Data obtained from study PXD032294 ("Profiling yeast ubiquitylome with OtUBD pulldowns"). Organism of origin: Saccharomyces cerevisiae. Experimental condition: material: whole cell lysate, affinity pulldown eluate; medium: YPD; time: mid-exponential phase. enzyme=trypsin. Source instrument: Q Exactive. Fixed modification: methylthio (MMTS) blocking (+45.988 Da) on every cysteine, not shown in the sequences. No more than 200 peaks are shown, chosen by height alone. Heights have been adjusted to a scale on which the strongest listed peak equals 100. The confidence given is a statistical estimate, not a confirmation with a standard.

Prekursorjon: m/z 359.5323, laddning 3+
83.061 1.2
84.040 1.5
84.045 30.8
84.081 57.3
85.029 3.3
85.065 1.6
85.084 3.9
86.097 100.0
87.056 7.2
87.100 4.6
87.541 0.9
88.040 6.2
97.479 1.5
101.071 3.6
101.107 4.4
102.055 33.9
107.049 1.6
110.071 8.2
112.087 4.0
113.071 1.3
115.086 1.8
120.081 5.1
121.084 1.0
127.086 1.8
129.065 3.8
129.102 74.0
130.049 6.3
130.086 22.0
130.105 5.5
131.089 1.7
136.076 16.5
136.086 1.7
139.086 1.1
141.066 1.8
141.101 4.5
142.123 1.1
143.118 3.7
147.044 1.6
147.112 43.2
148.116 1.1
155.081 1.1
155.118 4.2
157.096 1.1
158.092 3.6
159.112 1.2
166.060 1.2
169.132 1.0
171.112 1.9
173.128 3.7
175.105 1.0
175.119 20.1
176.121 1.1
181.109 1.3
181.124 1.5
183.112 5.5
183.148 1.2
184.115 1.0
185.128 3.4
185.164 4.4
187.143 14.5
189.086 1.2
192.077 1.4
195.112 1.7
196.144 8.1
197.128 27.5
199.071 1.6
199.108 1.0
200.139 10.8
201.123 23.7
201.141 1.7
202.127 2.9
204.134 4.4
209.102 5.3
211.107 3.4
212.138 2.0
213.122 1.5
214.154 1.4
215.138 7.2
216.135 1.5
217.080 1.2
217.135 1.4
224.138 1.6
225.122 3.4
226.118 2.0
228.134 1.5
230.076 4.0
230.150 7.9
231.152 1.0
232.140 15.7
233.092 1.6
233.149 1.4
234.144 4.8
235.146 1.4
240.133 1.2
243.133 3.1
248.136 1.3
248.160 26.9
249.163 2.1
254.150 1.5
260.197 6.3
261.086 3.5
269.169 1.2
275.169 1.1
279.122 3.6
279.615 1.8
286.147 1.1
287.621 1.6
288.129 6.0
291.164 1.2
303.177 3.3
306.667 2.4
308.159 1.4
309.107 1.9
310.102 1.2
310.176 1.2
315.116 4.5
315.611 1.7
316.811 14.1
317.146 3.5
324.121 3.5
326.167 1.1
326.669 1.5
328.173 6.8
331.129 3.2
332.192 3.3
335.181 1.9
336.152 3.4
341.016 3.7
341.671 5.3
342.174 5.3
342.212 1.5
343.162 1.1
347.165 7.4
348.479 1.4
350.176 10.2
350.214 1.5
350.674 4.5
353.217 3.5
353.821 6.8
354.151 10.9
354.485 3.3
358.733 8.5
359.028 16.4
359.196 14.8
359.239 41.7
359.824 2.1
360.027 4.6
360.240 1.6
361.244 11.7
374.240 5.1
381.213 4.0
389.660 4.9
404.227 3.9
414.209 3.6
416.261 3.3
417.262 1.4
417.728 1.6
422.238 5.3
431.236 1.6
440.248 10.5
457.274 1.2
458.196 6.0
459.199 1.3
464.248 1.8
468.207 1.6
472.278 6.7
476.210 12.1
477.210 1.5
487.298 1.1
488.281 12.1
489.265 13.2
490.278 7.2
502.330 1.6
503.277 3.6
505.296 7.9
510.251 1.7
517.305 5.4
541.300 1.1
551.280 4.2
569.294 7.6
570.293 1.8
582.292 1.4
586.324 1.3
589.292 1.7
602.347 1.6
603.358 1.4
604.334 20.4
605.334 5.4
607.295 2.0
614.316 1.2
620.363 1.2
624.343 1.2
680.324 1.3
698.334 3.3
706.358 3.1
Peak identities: 147.112 (y_1), 248.160 (y_2), 361.244 (y_3), 181.124 (y_3 2+), 706.358 (y_6), 417.728 (y_7 2+), 243.133 (b_2), 129.102 (y_1-H2O), 130.086 (y_1-NH3), 230.150 (y_2-H2O), 472.278 (y_4-H2O), 225.122 (b_2-H2O), 353.217 (b_3-H2O), 440.248 (b_4-H2O), 569.294 (b_5-H2O), 698.334 (b_6-H2O), 102.055 (a_1), 215.138 (a_2), 84.045 (imm(E-H2O)), 84.081 (imm(K-NH3)), 86.097 (imm(L/I)), 101.107 (imm(K)), 85.084 (imm(K-NH3) isotope), 87.100 (imm(L/I) isotope), 130.105 (y_1-H2O isotope), 131.089 (y_1-NH3 isotope), 148.116 (y_1 isotope), 231.152 (y_2-H2O isotope), 249.163 (y_2 isotope), 570.293 (b_5-H2O isotope)
Peptide call: ELKSEEITK
Estimated confidence: 99%
Molecular formula: C46H81N11O18 | Mass error: -1.0 ppm | Matched intensity: 41% | Cleavages seen: 5 of 8 | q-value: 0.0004 | From protein: 2-isopropylmalate synthase 2, mitochondrial (LEU9, Q12166) | Organism: Saccharomyces cerevisiae | Observed mass: 1075.575 Da | Order not shown by the fragments: E1-L2, S4-E6